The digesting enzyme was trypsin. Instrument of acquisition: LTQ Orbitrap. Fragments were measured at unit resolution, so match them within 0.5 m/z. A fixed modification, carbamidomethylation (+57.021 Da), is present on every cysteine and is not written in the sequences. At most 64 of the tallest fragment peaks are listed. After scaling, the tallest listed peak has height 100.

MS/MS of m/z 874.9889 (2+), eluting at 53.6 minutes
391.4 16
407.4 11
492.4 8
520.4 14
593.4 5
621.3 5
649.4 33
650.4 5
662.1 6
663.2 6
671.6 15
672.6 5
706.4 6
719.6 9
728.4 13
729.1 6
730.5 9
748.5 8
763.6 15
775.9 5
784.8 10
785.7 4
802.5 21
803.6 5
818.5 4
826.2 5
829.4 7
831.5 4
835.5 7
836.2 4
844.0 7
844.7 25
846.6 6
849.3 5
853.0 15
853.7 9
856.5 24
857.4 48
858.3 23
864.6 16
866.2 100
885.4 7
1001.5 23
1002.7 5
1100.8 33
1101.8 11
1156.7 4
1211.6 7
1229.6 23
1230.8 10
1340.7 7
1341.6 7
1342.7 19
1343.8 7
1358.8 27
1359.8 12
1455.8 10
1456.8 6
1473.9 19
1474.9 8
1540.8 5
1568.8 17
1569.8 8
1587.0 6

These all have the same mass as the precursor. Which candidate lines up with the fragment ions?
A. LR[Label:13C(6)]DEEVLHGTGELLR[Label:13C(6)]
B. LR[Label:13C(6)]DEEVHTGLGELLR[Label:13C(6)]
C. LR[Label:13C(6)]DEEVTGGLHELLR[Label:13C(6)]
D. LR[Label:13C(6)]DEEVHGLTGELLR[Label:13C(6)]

Answer: B
The b and y ion matches total 19 for A, 23 for B, 19 for C and 21 for D.

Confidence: confident, 99%
Interpreted peaks: 391.4 (b3); 407.4 (y3); 492.4 (a4 or y9-H2O^2); 520.4 (b4); 593.4 (y5); 649.4 (b5); 650.4 (b5 iso1); 706.4 (y6); 728.4 (b13^2 or y13-H2O^2); 730.5 (b6-H2O); 748.5 (b6); 763.6 (y7); 818.5 (y14^2); 846.6 (y8-H2O); 864.6 (y8); 866.2 (p-H2O^2); 885.4 (b7); 1001.5 (y9); 1002.7 (y9 iso1); 1100.8 (y10); 1101.8 (y10 iso1); 1156.7 (b10); 1229.6 (y11); 1230.8 (y11 iso1); 1340.7 (y12-H2O); 1342.7 (b12); 1343.8 (b12 iso1); 1358.8 (y12); 1359.8 (y12 iso1); 1455.8 (b13); 1473.9 (y13); 1474.9 (y13 iso1); 1540.8 (a14); 1568.8 (b14); 1569.8 (b14 iso1)